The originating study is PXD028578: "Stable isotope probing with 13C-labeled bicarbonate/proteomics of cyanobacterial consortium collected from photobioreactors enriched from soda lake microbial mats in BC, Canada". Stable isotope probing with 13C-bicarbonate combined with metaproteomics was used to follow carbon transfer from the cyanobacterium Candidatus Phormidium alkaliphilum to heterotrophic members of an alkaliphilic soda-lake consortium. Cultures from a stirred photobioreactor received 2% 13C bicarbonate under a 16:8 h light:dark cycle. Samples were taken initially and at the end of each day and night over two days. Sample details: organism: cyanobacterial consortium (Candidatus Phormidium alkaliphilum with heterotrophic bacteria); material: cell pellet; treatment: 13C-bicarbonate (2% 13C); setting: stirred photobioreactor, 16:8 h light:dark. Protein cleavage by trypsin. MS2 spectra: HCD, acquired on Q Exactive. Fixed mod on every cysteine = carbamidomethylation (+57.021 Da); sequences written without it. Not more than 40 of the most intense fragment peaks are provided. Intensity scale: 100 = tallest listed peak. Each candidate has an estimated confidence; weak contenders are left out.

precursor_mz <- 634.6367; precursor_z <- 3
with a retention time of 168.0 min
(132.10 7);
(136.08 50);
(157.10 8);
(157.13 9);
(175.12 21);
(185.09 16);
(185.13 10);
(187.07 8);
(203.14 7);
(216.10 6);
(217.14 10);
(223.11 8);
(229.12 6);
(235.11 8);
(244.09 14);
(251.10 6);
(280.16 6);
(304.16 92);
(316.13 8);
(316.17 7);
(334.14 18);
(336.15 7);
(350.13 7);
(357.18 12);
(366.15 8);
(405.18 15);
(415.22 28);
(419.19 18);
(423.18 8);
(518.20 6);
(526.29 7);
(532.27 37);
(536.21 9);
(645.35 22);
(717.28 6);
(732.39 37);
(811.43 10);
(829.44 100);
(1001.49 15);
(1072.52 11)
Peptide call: YSTYAMLAGDPSILDER (probable, 95%)
Chemical formula: C83H128N20O29S
Theoretical neutral mass: 1900.8877 Da
Precursor mass error: +0.3 ppm
Backbone bonds with an ion: 11 of 16
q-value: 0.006
Precursor neutral mass: 1900.888 Da
Residues whose order the peaks leave open: Y1-S2, T3-M6, G9-D10
Ions assigned: 829.44 y(7)+; 304.16 y(2)+; 136.08 imm. Y; 532.27 y(4)+; 732.39 y(6)+; 415.22 y(7)++; 645.35 y(5)+; 175.12 y(1)+; 334.14 b(3)-H2O+; 419.19 y(3)+; 185.09 PS internal; 1001.49 y(9)+; 244.09 AGD internal; 357.18 LAGD internal; 1072.52 y(10)+; 811.43 y(7)-H2O+; 185.13 LA internal; 157.13 LA-CO internal; 235.11 YA internal; 157.10 PS-CO internal; 223.11 a(2)+; 366.15 YAM internal; 423.18 STYA internal; 336.15 TYA internal; 316.17 AML internal; 526.29 PSILD internal; 717.28 b(6)+; 251.10 b(2)+; 229.12 LD internal